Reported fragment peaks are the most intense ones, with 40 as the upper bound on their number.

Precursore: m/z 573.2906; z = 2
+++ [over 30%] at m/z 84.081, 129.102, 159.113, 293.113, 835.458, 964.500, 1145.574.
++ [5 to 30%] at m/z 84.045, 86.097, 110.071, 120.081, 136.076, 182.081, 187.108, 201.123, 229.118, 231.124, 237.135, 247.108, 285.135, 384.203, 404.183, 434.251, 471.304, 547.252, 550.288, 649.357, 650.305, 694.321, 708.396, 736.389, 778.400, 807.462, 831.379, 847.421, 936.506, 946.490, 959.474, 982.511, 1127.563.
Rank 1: SVKHFHVEY (prob. 99%)
PTMs: none
Precursor error: +0.1 ppm
Matched intensity: 72%
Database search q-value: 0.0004
Organism: Homo sapiens
Neutral mass: 1144.567 Da
Order not fixed by the main ion series: S1-V2
Matched peaks: 182.08 -> y1 | 547.25 -> y4 | 694.32 -> y5 | 831.38 -> y6 | 959.47 -> y7 | 187.11 -> b2 | 736.39 -> b6 | 835.46 -> b7 | 964.50 -> b8 | 293.11 -> y2-H2O | 434.25 -> b4-H2O | 946.49 -> b8-H2O | 159.11 -> a2 | 708.40 -> a6 | 807.46 -> a7 | 936.51 -> a8 | 1145.57 -> precursor | 201.12 -> int(VE-CO) | 229.12 -> int(VE) | 237.14 -> int(HV) | 285.14 -> int(HF) | 384.20 -> int(FHV) | 550.29 -> int(KHFH) | 84.05 -> Imm-E-H2O | 84.08 -> Imm-K-NH3 | 110.07 -> Imm-H | 120.08 -> Imm-F | 136.08 -> Imm-Y

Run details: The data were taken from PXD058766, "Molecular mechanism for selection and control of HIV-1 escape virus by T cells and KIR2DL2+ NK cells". The study's record names Homo sapiens and Human immunodeficiency virus 1. The peptides went into the measurement without being digested by a protease. Note that the instrument was Q Exactive HF.